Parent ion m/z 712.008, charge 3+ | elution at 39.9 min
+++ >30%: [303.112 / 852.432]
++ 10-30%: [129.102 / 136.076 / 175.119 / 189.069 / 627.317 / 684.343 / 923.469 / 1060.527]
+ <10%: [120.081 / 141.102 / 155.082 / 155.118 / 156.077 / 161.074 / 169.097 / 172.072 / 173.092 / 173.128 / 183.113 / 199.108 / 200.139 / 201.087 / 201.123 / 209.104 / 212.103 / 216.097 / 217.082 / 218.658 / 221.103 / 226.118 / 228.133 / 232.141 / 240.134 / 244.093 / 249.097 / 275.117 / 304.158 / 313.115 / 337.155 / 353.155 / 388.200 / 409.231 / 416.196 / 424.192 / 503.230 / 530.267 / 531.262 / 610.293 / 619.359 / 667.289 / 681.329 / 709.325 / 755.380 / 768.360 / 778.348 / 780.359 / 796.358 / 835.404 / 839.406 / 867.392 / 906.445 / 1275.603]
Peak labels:
175.119 → y1 +R
232.141 → y2 +G
530.267 → y5 +PSN
627.317 → y6 +P
684.343 → y7 +G
755.380 → y8 +A
852.432 → y9 +P
923.469 → y10 +A
1060.527 → y11 +H
189.069 → b2 +MG
303.112 → b3 +N
416.196 → b4 +L
503.230 → b5 +S
610.293 → y6-NH3
835.404 → y9-NH3
906.445 → y10-NH3
161.074 → a2
275.117 → a3
388.200 → a4
141.102 → int AP-CO
155.082 → int GP
169.097 → int AP
172.072 → int GN
173.128 → int LS-CO
183.113 → int LS-H2O
200.139 → int NL-CO
201.123 → int LS
209.104 → int HA
216.097 → int SQ
217.082 → int ES
226.118 → int PAG
228.133 → int NL
240.134 → int APA
244.093 → int NE
353.155 → int SQH
424.192 → int SQHA
Best match: MGNLSLNESQHAPAGPPSNGR
Confidence: secure
Modified residues: none
Molecular formula: C87H140N30O31S
Explained intensity: 71%
Bonds covered: 13 of 20
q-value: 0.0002
Source protein: ATP-dependent RNA helicase DED1 (ALT_5246, A0AAN4TAY7)
Position in protein: 7-27
Measured neutral mass: 2133.002 Da

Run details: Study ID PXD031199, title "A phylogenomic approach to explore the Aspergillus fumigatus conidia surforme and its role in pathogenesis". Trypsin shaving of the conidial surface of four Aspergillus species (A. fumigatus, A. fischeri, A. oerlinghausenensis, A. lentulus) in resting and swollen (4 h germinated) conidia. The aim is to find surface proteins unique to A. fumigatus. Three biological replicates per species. Sample details: material: conidial surface peptides (trypsin shaving); medium: potato dextrose agar. Digestion of the proteins employed trypsin. Instrument | Q Exactive HF.